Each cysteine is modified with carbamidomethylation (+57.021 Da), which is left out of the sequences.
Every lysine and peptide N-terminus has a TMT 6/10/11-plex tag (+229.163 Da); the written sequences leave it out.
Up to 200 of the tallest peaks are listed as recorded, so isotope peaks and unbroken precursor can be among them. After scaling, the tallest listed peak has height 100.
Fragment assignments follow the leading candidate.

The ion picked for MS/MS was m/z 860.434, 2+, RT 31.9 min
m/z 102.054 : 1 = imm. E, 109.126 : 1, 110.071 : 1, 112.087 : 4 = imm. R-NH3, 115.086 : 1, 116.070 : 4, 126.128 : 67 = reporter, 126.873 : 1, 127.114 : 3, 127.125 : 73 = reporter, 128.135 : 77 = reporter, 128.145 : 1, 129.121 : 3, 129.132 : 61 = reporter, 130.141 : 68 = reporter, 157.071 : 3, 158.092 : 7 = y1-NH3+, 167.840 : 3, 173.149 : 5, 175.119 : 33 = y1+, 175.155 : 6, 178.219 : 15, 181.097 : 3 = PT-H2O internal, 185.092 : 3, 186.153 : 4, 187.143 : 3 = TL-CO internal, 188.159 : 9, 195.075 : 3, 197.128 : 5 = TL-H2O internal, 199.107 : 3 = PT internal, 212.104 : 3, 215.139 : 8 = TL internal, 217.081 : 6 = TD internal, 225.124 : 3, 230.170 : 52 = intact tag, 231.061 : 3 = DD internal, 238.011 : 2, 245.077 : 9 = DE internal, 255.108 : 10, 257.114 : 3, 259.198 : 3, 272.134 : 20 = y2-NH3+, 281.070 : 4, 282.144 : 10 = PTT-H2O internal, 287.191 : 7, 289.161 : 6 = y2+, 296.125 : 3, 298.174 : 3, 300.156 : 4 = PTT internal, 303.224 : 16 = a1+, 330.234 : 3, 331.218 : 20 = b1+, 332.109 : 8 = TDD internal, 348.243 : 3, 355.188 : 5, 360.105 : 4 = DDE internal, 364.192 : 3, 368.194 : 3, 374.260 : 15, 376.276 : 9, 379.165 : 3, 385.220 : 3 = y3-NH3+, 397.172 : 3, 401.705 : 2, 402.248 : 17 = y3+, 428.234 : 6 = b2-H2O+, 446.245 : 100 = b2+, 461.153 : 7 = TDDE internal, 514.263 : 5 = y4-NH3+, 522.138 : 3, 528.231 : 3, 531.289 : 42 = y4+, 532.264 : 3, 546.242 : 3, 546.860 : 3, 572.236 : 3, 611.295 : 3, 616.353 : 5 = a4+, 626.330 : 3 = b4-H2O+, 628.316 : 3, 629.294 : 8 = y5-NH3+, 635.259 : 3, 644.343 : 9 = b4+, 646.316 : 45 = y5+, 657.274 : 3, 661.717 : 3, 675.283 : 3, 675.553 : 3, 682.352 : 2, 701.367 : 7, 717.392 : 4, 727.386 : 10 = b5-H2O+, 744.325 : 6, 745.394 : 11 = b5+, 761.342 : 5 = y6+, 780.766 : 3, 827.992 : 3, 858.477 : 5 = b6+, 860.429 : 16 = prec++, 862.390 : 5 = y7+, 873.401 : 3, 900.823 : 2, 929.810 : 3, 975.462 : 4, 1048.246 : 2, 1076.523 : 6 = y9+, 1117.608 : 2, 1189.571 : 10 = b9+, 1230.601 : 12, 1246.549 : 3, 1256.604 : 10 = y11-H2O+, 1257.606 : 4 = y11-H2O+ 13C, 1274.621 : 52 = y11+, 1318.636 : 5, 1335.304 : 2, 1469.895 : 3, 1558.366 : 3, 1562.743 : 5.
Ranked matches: {"TDPTTLTDDEINR": "99%"}
PTMs: only the fixed ones | Formula: C68[13C]4H119N18[15N]O29 | Calculated mass: 1718.8526 Da | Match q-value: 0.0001 | Organism: Mus musculus | Measured neutral mass: 1718.853 Da

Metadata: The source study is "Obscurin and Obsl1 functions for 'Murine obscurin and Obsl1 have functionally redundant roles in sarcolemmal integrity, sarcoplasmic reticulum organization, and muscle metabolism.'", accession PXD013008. Sample from Mus musculus. Sample details: run type: fraction series; material: tibialis anterior muscle. Digest: trypsin. Precursors were fragmented using HCD; instrument: LTQ Orbitrap Elite.